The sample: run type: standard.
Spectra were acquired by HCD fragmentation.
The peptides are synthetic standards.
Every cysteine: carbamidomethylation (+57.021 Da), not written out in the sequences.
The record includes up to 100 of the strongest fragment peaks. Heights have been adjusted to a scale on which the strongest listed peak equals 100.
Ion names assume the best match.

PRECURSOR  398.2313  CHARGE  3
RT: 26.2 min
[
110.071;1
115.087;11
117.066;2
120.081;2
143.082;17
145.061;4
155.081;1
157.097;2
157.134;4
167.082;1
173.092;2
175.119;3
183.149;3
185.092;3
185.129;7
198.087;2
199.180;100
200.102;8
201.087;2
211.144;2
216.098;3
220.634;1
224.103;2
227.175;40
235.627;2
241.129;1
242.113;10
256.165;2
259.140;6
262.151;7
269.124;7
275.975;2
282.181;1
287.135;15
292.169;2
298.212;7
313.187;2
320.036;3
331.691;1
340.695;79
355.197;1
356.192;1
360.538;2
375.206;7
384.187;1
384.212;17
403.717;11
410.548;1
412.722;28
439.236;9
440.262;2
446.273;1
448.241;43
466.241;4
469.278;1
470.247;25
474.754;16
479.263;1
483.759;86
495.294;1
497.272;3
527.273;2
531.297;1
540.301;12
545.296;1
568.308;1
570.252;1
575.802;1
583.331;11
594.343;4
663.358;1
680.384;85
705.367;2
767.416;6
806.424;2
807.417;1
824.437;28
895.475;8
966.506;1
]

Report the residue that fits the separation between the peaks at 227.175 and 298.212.
The difference is 71.037, which corresponds to alanine (A), residue mass 71.037.

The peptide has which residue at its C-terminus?
It is arginine (R).

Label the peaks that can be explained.
175.119 y1; 262.151 y2; 470.247 y4; 235.627 y4²⁺; 583.331 y5; 292.169 y5²⁺; 680.384 y6; 340.695 y6²⁺; 767.416 y7; 384.212 y7²⁺; 824.437 y8; 412.722 y8²⁺; 895.475 y9; 448.241 y9²⁺; 966.506 y10; 483.759 y10²⁺; 540.301 y11²⁺; 360.538 y11³⁺; 227.175 b2; 298.212 b3; 663.358 y6-NH3; 331.691 y6-H2O²⁺; 375.206 y7-H2O²⁺; 806.424 y8-H2O; 807.417 y8-NH3; 403.717 y8-H2O²⁺; 439.236 y9-H2O²⁺; 474.754 y10-H2O²⁺; 531.297 y11-H2O²⁺; 495.294 b6-H2O; 199.180 a2; 115.087 int AA-CO; 117.066 int GS-CO; 143.082 int AA; 145.061 int GS; 157.097 int SP-CO; 157.134 int LA-CO; 167.082 int SP-H2O; 183.149 int PL-CO; 185.092 int SP; 185.129 int LA; 198.087 int AGS-H2O; 200.102 int AAG; 211.144 int PL; 216.098 int AGS; 224.103 int GSP-H2O; 242.113 int GSP; 256.165 int LAA; 282.181 int PLA; 287.135 int AAGS; 313.187 int LAAG; 355.197 int GSPL; 110.071 imm(H)

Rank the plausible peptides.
{"LLAAGSPLAHSR": 0.99}